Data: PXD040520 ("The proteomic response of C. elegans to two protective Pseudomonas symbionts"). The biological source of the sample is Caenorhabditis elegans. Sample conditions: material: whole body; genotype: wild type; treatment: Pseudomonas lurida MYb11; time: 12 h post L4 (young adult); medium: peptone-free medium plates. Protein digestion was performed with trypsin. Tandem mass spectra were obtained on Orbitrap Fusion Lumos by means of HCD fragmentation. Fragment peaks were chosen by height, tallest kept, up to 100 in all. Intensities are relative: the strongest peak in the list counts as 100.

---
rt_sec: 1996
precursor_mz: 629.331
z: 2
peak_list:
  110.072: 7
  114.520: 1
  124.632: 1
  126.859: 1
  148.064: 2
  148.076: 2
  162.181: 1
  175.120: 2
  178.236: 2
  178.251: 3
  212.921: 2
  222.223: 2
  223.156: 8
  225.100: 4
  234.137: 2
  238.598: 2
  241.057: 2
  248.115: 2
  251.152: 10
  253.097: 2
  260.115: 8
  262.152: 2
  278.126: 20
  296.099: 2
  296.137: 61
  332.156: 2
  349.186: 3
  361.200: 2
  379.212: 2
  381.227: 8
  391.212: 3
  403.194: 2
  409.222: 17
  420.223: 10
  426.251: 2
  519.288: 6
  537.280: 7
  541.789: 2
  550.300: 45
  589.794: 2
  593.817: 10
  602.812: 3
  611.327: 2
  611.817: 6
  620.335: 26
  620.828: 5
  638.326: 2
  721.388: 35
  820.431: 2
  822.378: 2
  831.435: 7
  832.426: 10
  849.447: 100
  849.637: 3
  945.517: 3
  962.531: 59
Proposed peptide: ASHIQTTVASSR
Reliability: 0.99
Could also be: n/a
Formula: C51H88N18O19; Cleavages seen: 11 of 11; Protein's organism: Caenorhabditis elegans; Observed mass: 1256.647 Da; Stretches of unproven order: none
Fragment assignments:
H immonium 110.072
y1 175.120
int. HI-CO 223.156
int. SH 225.100
int. HI 251.152
y2 262.152
b3-H2O 278.126
b3 296.137
y3-NH3 332.156
y3 349.186
y7++ 361.200
int. HIQ 379.212
a4 381.227
b4-H2O 391.212
y4-NH3 403.194
b4 409.222
y4 420.223
y5 519.288
b5 537.280
y10-NH3++ 541.789
y10++ 550.300
y11++ 593.817
y6 620.335
precursor-NH3++ 620.828
b6 638.326
y7 721.388
b8-H2O 820.431
y8-H2O 831.435
y8-NH3 832.426
y8 849.447
y9 962.531